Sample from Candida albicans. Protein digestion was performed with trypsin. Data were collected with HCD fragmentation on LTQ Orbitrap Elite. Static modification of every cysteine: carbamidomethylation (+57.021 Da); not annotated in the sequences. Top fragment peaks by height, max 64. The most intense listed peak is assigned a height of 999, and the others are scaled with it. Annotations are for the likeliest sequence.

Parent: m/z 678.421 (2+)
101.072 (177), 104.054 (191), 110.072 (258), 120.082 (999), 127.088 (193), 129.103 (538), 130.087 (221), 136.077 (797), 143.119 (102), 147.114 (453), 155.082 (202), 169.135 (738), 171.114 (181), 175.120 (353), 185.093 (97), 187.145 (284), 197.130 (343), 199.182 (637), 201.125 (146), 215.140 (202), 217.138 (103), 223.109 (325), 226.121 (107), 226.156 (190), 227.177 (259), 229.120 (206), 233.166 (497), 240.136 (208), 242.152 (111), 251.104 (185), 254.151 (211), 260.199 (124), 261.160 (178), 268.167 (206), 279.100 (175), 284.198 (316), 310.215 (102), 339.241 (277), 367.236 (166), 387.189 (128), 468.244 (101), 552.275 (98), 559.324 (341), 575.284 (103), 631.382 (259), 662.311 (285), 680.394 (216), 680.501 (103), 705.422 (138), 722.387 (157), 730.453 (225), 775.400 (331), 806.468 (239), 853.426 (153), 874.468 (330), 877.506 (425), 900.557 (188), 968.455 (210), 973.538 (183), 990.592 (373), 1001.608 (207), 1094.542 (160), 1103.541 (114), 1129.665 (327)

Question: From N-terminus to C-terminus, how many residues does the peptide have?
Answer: Its length is 14 residues.

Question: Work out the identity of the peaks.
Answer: y1 = 147.114, y6 = 631.382, y7 = 730.453, y9 = 900.557, y10 = 1001.608, y12 = 1129.665, b2 = 227.177, b3 = 284.198, y1-H2O = 129.103, y1-NH3 = 130.087, a2 = 199.182, immonium Q = 101.072

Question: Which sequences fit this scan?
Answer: ILGATGLVGSQIVK
Confidence: 0.99